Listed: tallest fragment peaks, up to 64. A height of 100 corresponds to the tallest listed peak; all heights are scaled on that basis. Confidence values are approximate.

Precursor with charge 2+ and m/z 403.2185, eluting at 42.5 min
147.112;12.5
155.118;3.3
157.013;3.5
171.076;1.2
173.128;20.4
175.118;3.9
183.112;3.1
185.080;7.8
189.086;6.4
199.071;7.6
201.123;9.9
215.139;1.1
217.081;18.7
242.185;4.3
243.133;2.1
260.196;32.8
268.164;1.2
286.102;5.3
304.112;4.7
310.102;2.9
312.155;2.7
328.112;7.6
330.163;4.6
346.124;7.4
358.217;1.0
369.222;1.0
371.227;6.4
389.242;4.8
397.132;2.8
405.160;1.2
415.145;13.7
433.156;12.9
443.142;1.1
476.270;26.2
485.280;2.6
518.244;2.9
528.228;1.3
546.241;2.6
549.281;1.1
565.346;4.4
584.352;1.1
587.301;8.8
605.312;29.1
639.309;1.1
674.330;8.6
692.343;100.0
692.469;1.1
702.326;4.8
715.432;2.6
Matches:
- LSESELK	0.99
Molecular formula: C34H60N8O14
Calculated monoisotopic mass: 804.4229 Da
Precursor mass error: -0.6 ppm
Explained intensity: 85%
Bond coverage: 6 of 6
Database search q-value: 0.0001
Source protein: Tropomodulin 3 (Tmod3, F7F0R0)
Position in protein: 24-30
Observed mass: 804.422 Da
Fragment ions:
147.112;12.5 y1
155.118;3.3 unknown
157.013;3.5 unknown
171.076;1.2 unknown
173.128;20.4 a2
175.118;3.9 unknown
183.112;3.1 b2-H2O
185.080;7.8 unknown
189.086;6.4 int. SE-CO
199.071;7.6 int. SE-H2O
201.123;9.9 b2
215.139;1.1 int. EL-CO
217.081;18.7 int. SE
242.185;4.3 y2-H2O
243.133;2.1 int. EL
260.196;32.8 y2
268.164;1.2 unknown
286.102;5.3 int. SES-H2O
304.112;4.7 int. SES
310.102;2.9 unknown
312.155;2.7 b3-H2O
328.112;7.6 int. ESE-H2O
330.163;4.6 b3
346.124;7.4 int. ESE
358.217;1.0 unknown
369.222;1.0 unknown
371.227;6.4 y3-H2O
389.242;4.8 y3
397.132;2.8 unknown
405.160;1.2 unknown
415.145;13.7 unknown
433.156;12.9 int. SESE
443.142;1.1 unknown
476.270;26.2 y4
485.280;2.6 unknown
518.244;2.9 a5
528.228;1.3 b5-H2O
546.241;2.6 b5
549.281;1.1 unknown
565.346;4.4 unknown
584.352;1.1 unknown
587.301;8.8 y5-H2O
605.312;29.1 y5
639.309;1.1 unknown
674.330;8.6 y6-H2O
692.343;100.0 y6
692.469;1.1 unknown
702.326;4.8 unknown
715.432;2.6 unknown

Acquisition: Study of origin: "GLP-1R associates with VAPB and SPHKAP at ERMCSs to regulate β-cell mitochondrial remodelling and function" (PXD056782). The sample was prepared from Rattus norvegicus. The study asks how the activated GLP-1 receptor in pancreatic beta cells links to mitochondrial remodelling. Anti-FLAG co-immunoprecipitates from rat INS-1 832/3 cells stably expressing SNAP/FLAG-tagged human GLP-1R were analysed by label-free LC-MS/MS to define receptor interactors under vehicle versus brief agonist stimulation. Experimental condition: material: beta cell line (insulinoma cells); extract: anti-FLAG co-immunoprecipitate, on-bead tryptic digest. The enzyme used for digestion was trypsin. The instrument was Q Exactive, and the fragmentation method was HCD.